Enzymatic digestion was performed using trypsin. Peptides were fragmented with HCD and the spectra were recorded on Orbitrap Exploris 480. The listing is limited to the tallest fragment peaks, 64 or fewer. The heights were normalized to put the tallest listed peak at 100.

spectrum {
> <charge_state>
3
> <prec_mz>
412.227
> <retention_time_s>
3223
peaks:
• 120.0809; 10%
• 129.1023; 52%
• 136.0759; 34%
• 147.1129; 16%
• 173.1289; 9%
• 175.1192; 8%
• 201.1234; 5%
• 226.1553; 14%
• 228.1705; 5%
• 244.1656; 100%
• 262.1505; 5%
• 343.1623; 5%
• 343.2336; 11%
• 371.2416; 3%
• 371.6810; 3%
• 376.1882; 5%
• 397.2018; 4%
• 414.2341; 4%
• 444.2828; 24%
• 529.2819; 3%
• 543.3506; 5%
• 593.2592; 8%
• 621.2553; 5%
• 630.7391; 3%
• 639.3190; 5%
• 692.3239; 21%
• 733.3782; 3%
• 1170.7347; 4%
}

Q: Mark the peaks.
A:
- y1-H2O, 129.10
- immonium Y, 136.08
- y1, 147.11
- int. VT-CO, 173.13
- int. VT, 201.12
- y2-H2O, 226.16
- b2, 228.17
- y2, 244.17
- y3, 343.23
- b4, 414.23
- y4, 444.28
- y5, 543.35
- b6, 692.32

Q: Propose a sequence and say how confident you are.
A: VKGEYDVTVPK [very strong]

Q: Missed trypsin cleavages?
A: The sequence shows 1: after K2.